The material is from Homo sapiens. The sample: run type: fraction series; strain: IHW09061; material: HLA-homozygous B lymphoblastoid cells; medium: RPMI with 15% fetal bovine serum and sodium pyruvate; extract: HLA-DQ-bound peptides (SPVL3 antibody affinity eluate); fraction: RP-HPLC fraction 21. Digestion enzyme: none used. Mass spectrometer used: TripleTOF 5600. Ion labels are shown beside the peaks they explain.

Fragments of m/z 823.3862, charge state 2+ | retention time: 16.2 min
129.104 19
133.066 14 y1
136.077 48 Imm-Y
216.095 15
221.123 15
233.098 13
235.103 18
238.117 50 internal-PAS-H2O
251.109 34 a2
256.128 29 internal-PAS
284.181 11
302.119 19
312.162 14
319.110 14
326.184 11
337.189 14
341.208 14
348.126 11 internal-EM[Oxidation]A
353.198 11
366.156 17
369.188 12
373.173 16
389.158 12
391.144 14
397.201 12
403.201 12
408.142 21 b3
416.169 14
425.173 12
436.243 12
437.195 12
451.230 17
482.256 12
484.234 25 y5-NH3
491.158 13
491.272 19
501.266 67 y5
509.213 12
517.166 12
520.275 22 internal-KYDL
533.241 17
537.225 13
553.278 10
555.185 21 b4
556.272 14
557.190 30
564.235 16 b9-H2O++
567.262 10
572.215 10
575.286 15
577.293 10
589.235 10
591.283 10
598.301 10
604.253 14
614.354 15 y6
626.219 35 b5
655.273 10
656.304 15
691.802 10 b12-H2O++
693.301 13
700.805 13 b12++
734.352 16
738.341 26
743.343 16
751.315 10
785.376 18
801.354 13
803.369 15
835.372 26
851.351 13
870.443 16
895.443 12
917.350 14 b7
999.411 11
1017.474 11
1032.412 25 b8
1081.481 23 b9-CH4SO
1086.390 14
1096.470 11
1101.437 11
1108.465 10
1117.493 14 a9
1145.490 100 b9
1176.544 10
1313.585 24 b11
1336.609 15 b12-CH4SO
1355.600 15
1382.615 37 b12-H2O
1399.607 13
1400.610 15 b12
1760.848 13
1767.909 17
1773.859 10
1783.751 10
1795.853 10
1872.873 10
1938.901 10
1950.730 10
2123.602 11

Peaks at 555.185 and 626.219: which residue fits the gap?
It works out to 71.034, which fits alanine (A) (residue mass 71.037).

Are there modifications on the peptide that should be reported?
Yes, modified as follows: oxidation on M4.

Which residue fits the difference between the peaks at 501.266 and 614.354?
Between the peaks lies a gap of 113.088, matching leucine or isoleucine (L/I), for which the residue mass is 113.084.

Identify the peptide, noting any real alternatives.
YDEM[Oxidation]AKYDLPASIN
Probability correct: 0.99

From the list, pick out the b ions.
b3, b4, b5, b7, b8, b9, b11 and b12.

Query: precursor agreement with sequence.
The m/z should be 823.3743 in theory, so the error is +14.4 ppm.

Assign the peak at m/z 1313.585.
Peak at m/z 1313.585, assigned b11: the first 11 residues (YDEMAKYDLPA), charge 1+.

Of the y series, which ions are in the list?
y1, y5 and y6.